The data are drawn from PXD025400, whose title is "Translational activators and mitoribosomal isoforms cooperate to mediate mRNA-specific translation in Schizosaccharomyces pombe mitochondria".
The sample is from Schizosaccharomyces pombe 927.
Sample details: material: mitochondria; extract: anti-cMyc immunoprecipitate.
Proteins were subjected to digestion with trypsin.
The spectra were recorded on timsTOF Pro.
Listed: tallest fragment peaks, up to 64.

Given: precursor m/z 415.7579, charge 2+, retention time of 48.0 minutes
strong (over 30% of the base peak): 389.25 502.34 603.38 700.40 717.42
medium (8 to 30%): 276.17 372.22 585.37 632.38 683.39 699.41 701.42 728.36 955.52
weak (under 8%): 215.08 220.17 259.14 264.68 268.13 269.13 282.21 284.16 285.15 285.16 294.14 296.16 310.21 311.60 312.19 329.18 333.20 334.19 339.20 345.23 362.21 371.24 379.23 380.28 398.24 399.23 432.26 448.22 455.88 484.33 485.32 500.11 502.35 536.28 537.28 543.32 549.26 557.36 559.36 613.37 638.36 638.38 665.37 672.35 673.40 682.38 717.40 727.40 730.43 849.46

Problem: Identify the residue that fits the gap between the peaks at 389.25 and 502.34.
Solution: The spacing comes out at 113.09. That corresponds to leucine or isoleucine (L/I), residue mass 113.08.

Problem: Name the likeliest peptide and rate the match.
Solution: LNTILTR
Posterior probability: 99%

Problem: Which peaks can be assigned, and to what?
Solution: y2-NH3 (259.14), y2 (276.17), b3 (329.18), y3-H2O (371.24), y3-NH3 (372.22), y3 (389.25), y4 (502.34), y5-H2O (585.37), y5 (603.38), b6-H2O (638.38), y6-H2O (699.41), y6-NH3 (700.40), y6 (717.42)

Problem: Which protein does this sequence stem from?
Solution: Alpha-1,2-galactosyltransferase (gma12, Q09174), residues 206 to 212.

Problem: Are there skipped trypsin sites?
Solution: No site was missed.